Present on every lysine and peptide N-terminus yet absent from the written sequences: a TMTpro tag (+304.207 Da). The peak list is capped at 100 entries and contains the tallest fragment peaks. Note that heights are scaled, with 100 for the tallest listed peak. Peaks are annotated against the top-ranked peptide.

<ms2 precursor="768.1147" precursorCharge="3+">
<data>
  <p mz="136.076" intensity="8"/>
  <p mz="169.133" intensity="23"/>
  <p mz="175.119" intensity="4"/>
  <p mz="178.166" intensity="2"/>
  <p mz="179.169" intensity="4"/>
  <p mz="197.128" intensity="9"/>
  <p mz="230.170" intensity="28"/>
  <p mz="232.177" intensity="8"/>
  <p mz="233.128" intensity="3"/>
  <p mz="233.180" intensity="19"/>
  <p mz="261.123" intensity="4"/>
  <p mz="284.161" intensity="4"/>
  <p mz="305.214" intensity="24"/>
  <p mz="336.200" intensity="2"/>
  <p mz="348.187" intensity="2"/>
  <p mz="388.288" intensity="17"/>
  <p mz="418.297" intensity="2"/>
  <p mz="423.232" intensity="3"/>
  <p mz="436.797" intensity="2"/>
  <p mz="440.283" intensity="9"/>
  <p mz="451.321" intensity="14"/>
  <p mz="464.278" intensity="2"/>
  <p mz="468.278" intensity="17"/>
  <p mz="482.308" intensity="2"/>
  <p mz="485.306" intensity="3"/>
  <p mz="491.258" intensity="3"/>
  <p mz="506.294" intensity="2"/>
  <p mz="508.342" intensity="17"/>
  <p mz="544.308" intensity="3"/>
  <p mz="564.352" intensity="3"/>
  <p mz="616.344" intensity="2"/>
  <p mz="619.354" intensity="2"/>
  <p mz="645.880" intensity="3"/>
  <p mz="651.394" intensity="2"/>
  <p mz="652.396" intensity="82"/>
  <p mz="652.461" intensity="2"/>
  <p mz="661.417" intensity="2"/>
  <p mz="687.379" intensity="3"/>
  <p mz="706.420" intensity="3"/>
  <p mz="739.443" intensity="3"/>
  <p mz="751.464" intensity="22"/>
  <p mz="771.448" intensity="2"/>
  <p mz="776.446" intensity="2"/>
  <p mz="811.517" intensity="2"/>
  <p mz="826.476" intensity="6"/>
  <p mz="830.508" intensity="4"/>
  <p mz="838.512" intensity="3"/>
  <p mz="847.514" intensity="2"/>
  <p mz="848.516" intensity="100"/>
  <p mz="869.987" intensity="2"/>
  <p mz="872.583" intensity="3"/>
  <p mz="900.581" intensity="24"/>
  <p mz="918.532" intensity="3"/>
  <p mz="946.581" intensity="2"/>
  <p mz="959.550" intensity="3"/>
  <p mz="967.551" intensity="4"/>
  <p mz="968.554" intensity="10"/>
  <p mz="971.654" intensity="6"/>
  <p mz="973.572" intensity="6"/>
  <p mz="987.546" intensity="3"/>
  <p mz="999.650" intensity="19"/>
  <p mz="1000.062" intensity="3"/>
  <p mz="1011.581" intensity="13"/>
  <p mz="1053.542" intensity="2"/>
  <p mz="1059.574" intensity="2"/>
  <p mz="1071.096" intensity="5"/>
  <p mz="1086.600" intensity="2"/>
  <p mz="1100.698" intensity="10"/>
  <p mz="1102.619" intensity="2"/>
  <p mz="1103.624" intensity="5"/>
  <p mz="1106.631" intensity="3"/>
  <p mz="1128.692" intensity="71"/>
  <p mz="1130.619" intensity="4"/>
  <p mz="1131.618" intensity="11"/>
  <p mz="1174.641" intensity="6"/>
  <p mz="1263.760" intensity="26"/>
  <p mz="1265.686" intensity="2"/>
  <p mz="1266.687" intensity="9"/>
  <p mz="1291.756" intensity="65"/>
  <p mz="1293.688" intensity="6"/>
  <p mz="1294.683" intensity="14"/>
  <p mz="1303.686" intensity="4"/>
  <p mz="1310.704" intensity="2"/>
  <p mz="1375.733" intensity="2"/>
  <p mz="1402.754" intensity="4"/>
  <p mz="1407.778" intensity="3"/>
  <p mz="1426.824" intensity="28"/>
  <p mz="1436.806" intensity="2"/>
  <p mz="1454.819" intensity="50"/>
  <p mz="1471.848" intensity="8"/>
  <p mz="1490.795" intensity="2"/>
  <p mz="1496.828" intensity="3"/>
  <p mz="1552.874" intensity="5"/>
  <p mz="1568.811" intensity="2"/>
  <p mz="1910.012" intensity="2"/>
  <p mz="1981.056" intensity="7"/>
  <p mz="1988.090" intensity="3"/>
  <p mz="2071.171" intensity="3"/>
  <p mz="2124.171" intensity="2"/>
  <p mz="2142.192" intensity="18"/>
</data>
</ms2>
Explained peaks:
| m/z | ion |
|---|---|
| 451.32 | y1 |
| 508.34 | y2 |
| 652.40 | y4 |
| 751.46 | y5 |
| 848.52 | y6 |
| 1011.58 | y7 |
| 506.29 | y7^2 |
| 1174.64 | y8 |
| 1303.69 | y9 |
| 1402.75 | y10 |
| 468.28 | b1 |
| 900.58 | b2 |
| 999.65 | b3 |
| 1128.69 | b4 |
| 1291.76 | b5 |
| 1454.82 | b6 |
| 776.45 | b7^2 |
| 830.51 | y6-H2O |
| 1436.81 | b6-H2O |
| 440.28 | a1 |
| 872.58 | a2 |
| 971.65 | a3 |
| 1100.70 | a4 |
| 1263.76 | a5 |
| 1426.82 | a6 |
| 169.13 | internal-PV-CO |
| 197.13 | internal-PV |
| 233.13 | internal-YP-CO |
| 261.12 | internal-YP |
| 284.16 | internal-PVS |
| 661.42 | internal-KVE |
| 136.08 | imm Y |
| 305.21 | tag ion |
What it could be:
1) YKVEYYPVSGGK (prob. 0.99)
Modifications: only the fixed ones
Formula: C90[13C]21H171N17[15N]6O28
Monoisotopic mass: 2301.3191 Da
Intensity explained: 68%
Backbone bonds with an ion: 10 of 11
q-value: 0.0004
Species: Mus musculus
Order not shown by the fragments: S9-G10

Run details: Organism of origin: Mus musculus. Sample conditions: strain: C57BL/6J; genotype: wild type; mixed in run: ages 6, 15, 24 and 30 months. Digest: trypsin. Run on Orbitrap Fusion Lumos.